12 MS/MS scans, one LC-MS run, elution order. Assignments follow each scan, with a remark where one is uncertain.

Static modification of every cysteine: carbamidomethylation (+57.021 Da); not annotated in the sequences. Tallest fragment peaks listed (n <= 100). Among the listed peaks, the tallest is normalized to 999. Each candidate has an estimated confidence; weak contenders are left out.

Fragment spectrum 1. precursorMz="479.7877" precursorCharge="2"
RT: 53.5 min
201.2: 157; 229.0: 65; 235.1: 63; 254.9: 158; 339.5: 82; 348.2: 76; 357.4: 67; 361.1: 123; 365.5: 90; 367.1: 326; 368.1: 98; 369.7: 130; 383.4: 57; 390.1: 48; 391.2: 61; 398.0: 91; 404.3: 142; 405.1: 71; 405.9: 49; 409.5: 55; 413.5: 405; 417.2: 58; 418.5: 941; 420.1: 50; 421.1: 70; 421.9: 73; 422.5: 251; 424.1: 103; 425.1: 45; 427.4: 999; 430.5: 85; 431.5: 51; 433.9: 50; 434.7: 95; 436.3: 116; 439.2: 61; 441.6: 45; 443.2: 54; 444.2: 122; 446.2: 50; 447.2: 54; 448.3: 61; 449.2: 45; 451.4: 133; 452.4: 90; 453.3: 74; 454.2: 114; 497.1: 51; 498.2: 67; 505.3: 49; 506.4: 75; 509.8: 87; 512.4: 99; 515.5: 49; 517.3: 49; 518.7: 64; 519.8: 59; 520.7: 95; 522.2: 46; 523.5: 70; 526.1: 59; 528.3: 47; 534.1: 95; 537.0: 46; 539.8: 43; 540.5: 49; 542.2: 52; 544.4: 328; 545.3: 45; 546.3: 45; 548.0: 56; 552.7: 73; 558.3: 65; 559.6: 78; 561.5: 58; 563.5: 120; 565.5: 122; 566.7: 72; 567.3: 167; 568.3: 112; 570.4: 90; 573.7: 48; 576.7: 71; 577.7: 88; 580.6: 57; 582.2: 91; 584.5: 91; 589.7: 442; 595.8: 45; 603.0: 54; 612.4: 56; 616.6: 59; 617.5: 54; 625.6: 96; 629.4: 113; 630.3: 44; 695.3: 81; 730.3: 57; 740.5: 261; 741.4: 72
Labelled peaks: 422.5 y7^2; 229.0 b2; 612.4 b5; 740.5 b6; 427.4 b7^2; 413.5 y7-18^2; 201.2 a2 or y2-18; 741.4 b6 M+1
Suggested sequence: DLLRNKLS
Posterior probability: 0.95
From protein: ATP-dependent zinc metalloprotease YME1 homolog (SPCC965.04c, O59824)

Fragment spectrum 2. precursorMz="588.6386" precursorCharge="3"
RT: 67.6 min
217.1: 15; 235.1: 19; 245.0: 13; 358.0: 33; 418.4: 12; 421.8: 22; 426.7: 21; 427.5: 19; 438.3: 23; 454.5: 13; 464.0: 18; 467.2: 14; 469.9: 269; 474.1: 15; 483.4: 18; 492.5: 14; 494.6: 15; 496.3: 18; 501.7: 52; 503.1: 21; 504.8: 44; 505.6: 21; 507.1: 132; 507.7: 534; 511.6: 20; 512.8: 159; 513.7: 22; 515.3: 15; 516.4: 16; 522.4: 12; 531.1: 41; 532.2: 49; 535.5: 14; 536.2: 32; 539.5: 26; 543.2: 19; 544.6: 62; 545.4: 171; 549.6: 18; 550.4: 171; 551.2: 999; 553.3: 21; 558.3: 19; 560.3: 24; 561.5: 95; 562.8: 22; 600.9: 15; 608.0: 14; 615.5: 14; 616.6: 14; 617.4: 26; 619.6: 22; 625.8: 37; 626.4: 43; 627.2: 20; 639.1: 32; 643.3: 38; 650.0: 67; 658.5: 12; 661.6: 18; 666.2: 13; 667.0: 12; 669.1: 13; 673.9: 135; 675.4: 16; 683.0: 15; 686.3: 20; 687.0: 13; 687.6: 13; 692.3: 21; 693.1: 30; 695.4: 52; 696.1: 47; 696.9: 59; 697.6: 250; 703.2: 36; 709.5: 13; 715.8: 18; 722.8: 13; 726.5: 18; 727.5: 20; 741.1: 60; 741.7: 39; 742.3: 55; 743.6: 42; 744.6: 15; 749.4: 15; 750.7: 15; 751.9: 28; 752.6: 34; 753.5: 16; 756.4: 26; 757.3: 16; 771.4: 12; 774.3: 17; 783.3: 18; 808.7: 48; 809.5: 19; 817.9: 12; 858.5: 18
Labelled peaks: 438.3 y8^2; 561.5 y10^2; 625.8 y11^2; 469.9 y12^3; 507.7 y13^3; 550.4 y14^3; 643.3 b5; 742.3 b6; 545.4 b14^3
Suggested sequence: DEIREVFSTRGRGEL
Posterior probability: 0.90
From protein: Ran GTPase-activating protein 1 (rna1, P41391)

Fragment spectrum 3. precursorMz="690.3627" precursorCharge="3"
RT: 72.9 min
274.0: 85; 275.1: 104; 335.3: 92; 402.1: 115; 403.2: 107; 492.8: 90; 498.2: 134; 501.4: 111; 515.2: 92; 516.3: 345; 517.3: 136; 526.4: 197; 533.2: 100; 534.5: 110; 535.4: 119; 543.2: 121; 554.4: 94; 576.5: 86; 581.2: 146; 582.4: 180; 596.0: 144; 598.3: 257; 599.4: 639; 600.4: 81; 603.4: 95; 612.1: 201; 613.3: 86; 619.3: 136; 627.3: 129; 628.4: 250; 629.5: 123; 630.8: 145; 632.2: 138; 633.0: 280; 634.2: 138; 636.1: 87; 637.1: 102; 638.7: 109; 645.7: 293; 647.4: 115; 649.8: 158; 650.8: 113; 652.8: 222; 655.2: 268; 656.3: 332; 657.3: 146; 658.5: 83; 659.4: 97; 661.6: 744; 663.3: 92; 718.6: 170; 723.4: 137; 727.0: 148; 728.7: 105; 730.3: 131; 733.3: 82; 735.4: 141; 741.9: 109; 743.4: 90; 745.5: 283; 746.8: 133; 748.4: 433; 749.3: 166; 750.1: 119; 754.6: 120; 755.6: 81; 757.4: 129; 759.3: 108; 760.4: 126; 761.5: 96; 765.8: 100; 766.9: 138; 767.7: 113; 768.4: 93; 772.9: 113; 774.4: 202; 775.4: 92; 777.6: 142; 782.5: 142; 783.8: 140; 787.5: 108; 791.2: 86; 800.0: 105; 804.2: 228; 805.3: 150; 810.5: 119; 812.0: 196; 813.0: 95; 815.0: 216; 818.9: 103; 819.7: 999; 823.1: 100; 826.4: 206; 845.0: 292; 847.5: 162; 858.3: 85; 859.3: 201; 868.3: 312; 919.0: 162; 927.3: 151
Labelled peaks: 335.3 y3; 535.4 y5; 748.4 y7; 847.5 y8; 804.2 y15^2; 927.3 y17^2; 619.3 b5; 526.4 b9^2; 661.6 b12^2; 718.6 b13^2; 868.3 b16^2; 749.3 y7 M+1
Suggested sequence: DTFVRPTYAGNVNVTVSTK
Posterior probability: 0.95
From protein: Probable electron transfer flavoprotein subunit alpha, mitochondrial (SPAC27D7.06, P78790)

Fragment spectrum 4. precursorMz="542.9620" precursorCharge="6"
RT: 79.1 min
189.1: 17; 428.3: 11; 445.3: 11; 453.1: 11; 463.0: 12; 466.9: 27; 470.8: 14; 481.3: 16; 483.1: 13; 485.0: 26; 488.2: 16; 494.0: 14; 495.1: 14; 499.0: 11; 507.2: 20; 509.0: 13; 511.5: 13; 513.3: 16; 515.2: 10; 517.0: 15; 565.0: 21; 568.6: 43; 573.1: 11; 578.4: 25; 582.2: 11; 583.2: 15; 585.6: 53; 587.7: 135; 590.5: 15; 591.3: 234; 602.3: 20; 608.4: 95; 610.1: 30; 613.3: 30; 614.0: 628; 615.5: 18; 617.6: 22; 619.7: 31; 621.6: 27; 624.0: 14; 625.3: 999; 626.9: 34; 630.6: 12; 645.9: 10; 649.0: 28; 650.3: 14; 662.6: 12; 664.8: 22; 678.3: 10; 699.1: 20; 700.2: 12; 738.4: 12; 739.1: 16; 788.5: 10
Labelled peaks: nothing assigned
Suggested sequence: not identified

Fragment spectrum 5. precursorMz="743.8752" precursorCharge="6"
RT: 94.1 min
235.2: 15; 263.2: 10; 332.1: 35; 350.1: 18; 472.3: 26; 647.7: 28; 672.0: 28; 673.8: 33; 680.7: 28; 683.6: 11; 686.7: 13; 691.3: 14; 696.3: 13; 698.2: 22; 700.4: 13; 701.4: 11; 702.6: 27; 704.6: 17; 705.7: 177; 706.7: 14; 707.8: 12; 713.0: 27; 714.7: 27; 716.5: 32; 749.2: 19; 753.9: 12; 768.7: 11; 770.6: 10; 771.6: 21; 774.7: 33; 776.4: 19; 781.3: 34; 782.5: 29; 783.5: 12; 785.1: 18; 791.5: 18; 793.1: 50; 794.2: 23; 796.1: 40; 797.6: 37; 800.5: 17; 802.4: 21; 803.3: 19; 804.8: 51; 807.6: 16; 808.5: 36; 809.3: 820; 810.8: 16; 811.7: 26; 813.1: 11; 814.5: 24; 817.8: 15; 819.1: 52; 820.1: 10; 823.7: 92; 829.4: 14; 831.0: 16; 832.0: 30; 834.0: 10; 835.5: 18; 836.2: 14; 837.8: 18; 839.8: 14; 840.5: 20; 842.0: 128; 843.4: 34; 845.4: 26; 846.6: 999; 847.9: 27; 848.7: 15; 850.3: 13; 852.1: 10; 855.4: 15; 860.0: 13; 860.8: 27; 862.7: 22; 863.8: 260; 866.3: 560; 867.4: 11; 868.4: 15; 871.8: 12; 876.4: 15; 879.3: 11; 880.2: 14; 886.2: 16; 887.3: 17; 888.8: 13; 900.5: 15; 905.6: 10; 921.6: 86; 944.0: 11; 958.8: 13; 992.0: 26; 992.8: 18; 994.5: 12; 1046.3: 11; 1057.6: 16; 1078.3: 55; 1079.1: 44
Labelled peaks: nothing assigned
Suggested sequence: unknown

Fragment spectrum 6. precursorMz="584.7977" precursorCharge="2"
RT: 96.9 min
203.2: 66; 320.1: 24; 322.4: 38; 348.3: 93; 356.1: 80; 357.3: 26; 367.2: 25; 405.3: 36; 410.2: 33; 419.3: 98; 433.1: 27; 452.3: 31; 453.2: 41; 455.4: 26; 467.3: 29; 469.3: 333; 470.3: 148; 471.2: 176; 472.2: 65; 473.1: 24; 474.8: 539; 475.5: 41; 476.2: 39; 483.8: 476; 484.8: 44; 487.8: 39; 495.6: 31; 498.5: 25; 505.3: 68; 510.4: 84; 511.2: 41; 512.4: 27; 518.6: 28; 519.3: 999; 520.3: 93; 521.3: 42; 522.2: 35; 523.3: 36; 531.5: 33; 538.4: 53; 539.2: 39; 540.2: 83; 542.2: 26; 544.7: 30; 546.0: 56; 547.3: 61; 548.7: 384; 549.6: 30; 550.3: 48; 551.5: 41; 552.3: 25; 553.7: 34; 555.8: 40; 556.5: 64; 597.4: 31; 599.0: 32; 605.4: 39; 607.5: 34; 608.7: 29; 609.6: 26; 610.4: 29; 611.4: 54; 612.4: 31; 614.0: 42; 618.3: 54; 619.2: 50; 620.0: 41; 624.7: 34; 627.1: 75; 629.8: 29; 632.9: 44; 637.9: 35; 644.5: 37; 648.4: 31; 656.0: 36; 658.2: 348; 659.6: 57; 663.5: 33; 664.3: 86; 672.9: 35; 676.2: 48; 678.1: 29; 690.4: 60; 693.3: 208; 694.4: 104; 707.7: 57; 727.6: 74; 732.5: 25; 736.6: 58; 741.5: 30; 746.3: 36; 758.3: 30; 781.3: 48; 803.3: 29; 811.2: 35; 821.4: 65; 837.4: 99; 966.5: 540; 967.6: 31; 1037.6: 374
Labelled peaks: nothing assigned
Suggested sequence: no reliable match

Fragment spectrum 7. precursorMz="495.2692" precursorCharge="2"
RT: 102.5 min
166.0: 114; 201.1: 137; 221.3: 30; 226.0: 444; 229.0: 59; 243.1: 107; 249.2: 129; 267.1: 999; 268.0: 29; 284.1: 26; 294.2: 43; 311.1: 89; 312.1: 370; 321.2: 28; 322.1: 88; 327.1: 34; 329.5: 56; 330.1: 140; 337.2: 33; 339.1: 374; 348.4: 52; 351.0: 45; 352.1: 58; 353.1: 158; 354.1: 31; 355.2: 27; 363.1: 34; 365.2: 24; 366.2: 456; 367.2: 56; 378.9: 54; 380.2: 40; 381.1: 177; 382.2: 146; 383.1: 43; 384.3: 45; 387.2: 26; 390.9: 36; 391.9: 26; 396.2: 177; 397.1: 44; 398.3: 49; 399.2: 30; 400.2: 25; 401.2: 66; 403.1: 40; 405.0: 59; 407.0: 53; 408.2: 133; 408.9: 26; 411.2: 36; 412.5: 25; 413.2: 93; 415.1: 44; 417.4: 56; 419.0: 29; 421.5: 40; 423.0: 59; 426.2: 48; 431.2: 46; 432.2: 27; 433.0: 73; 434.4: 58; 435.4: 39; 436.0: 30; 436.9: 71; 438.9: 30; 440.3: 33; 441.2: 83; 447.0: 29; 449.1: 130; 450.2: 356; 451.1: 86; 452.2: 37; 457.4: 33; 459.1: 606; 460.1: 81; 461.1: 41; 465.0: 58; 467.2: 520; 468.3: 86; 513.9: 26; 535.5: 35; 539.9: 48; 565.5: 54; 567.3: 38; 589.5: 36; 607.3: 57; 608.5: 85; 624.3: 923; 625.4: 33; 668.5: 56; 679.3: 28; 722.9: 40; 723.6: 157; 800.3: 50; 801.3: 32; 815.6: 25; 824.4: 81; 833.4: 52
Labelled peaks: nothing assigned
Suggested sequence: none found

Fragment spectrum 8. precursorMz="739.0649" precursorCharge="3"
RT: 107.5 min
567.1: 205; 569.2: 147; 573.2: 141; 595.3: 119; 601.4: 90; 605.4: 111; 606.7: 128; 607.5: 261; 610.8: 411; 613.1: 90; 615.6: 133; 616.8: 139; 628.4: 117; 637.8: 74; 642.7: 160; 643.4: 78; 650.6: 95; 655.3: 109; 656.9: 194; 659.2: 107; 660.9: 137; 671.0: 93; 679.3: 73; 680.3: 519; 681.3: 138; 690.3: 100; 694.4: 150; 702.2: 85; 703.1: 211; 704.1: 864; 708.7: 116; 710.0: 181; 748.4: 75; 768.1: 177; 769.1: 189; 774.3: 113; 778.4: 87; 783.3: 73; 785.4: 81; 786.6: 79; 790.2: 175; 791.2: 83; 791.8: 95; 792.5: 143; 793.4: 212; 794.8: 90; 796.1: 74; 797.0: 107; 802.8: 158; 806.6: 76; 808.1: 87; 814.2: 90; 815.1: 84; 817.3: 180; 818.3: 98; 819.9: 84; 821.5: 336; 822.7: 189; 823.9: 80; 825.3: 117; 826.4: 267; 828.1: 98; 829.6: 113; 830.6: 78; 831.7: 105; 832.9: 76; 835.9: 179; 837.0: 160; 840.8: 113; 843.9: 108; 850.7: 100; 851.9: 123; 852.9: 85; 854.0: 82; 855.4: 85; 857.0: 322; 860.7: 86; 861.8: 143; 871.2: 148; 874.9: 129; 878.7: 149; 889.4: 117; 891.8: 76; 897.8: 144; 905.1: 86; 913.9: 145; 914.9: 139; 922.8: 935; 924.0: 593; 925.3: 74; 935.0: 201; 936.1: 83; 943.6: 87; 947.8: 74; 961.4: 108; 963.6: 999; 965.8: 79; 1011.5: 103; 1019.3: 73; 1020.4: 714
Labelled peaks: 610.8 y12^2; 831.7 y16^2; 679.3 b12^2; 878.7 b16^2; 963.6 b18^2; 1020.4 b19^2; 704.1 b20^3
Suggested sequence: DDILPKPESFSKGDILLGLAS
Posterior probability: 0.65

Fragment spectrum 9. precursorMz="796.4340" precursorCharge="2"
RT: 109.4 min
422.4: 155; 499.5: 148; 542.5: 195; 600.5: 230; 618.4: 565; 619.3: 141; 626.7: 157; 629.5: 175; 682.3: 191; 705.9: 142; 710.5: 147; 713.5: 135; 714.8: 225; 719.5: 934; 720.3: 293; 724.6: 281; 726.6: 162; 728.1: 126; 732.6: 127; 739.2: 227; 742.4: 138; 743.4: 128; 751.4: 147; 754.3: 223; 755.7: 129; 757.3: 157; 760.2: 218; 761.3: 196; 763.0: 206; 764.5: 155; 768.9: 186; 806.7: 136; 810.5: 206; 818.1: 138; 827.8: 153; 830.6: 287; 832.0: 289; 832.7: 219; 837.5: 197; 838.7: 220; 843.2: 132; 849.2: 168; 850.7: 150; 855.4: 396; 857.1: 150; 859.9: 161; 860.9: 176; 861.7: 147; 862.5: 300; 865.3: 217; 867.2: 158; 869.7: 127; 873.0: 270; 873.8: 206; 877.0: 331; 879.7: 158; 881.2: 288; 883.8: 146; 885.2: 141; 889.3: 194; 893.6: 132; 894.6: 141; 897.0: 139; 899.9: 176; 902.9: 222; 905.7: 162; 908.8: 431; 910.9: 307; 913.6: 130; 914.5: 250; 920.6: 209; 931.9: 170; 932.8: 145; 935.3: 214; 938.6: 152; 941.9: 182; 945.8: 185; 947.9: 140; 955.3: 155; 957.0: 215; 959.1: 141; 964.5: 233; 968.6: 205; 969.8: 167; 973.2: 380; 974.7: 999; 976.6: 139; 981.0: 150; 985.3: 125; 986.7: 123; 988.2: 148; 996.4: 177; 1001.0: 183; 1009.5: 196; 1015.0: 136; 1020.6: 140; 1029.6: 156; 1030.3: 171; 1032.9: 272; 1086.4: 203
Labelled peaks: 422.4 y4; 618.4 y6; 719.5 y7; 832.7 y8; 945.8 y9; 974.7 b9; 542.5 b5-18; 629.5 b6-18; 619.3 y6 M+1; 720.3 y7 M+1
Suggested sequence: DIMSLSLLTPVSSKT
Posterior probability: 0.95
From protein: Probable E3 ubiquitin protein ligase C167.07c (SPAC167.07c, Q1K9C4)

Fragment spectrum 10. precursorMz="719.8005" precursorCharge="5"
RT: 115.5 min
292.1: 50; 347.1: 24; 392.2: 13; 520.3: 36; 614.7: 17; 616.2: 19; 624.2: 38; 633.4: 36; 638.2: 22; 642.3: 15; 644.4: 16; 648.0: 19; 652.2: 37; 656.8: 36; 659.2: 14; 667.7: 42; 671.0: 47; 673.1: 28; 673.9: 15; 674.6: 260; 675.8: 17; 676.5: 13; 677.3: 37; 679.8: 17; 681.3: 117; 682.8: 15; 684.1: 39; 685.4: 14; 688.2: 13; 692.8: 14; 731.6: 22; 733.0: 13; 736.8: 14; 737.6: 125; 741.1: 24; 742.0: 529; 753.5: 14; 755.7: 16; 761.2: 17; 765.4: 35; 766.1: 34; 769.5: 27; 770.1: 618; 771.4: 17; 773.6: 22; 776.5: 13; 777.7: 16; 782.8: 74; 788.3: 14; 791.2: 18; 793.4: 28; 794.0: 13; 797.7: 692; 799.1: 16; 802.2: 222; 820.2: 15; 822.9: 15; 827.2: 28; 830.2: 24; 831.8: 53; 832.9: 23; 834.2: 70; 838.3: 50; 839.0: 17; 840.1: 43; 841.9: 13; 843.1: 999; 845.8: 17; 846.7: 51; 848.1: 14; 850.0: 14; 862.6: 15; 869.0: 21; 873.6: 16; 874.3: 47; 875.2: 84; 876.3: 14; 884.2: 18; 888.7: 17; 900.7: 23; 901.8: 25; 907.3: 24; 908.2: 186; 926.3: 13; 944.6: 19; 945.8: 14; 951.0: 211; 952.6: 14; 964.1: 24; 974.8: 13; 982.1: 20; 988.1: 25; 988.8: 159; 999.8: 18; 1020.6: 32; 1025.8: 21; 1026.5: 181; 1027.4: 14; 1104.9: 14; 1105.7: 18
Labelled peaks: 520.3 b4; 633.4 b5; 875.2 b7; 843.1 b14^2; 876.3 b7 M+1
Suggested sequence: DLYQILEVEFHPLSICKKLQPIIKRLAESN
Posterior probability: 0.70

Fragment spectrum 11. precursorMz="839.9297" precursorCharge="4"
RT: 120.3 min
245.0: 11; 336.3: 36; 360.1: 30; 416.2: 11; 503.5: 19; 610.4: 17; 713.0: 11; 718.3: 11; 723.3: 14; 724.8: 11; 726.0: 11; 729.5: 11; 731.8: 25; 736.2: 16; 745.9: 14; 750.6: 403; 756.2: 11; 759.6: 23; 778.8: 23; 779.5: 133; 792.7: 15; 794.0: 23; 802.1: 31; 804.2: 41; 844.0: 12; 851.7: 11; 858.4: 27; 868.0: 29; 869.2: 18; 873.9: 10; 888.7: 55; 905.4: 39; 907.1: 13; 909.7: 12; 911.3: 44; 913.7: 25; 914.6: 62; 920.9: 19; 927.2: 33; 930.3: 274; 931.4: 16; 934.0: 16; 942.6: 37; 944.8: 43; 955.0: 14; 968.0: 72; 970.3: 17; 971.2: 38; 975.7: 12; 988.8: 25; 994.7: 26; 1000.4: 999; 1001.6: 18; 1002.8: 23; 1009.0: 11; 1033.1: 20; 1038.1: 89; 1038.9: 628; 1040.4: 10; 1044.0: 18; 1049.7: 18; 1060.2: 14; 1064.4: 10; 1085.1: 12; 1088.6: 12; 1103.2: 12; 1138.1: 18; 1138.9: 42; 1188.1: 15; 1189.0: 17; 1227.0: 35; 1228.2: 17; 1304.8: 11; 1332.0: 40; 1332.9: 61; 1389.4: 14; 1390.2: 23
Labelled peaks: 336.3 y3; 868.0 y23^3; 1038.1 y28^3; 360.1 b3; 914.6 y8-18
Suggested sequence: DEDPLGENLVATSEPLKEAQKCLEKLLPYG
Posterior probability: 0.90
From protein: N-terminal acetyltransferase A complex subunit nat1 (nat1, O74985)

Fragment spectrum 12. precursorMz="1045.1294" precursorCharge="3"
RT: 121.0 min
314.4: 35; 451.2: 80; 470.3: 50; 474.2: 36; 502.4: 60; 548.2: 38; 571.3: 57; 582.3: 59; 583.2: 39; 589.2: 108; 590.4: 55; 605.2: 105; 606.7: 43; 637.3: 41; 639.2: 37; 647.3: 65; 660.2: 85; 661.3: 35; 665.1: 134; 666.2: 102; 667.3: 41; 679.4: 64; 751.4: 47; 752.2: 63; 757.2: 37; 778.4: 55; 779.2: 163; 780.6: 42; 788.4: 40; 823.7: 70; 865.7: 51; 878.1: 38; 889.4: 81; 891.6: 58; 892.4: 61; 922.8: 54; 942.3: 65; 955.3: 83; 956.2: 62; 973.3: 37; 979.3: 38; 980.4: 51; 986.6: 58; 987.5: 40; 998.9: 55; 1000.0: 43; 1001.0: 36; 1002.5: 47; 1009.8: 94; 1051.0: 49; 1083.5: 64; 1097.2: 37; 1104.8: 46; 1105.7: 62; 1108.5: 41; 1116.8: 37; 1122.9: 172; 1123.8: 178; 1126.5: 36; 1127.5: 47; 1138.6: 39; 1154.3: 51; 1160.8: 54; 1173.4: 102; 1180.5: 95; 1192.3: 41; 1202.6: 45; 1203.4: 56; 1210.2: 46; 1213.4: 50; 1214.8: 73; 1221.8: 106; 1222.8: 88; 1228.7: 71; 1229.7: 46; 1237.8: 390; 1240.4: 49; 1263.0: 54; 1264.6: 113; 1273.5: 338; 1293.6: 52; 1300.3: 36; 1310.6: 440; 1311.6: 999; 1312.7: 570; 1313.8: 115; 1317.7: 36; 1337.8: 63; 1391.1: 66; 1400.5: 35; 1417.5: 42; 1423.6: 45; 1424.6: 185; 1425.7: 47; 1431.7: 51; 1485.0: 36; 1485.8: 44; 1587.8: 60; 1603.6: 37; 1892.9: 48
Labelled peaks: 589.2 y5; 660.2 y6; 788.4 y8; 889.4 y9; 1002.5 y10; 757.2 b8; 942.3 b10; 1009.8 b19^2; 1122.9 b21^2; 1173.4 b22^2; 1237.8 b24^2; 1273.5 b25^2; 474.2 y4-18; 1126.5 b12-18; 1127.5 b12-17; 590.4 y5 M+1; 661.3 y6 M+1
Suggested sequence: DNATAGQVGQTTWEGDAEWNITGAAPSEWA
Posterior probability: 0.90
From protein: Small ribosomal subunit protein uS2B (rps002, Q9P546)

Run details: The sample was sourced from Schizosaccharomyces pombe OY26. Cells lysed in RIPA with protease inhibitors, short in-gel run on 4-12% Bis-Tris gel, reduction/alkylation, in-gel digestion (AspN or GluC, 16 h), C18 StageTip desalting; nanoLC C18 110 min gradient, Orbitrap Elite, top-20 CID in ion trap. Experimental condition: strain: oy26; material: whole cell lysate; extract: in-gel digest with AspN. Proteolytic enzyme: Asp-N. How were the spectra acquired? On LTQ Orbitrap Elite, using CID. MS2 resolution: low (0.5 m/z tolerance).